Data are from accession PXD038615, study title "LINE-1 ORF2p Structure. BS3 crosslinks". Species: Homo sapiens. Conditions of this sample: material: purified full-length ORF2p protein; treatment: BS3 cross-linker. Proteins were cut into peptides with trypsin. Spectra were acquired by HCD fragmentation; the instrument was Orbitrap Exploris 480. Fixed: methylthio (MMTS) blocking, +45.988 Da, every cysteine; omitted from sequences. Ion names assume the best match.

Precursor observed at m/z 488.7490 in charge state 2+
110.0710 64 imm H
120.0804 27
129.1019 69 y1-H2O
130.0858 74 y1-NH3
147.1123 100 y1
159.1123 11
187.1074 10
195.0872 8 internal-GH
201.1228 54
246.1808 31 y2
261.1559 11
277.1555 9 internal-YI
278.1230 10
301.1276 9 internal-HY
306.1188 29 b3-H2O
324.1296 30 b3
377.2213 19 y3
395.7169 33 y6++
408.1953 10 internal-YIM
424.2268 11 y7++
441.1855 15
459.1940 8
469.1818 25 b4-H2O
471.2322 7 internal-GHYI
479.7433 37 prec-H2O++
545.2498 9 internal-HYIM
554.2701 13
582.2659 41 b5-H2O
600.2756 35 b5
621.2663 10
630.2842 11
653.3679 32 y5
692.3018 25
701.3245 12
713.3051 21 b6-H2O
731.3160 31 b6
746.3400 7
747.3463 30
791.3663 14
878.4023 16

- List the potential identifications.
  EGHYIMVK, very strong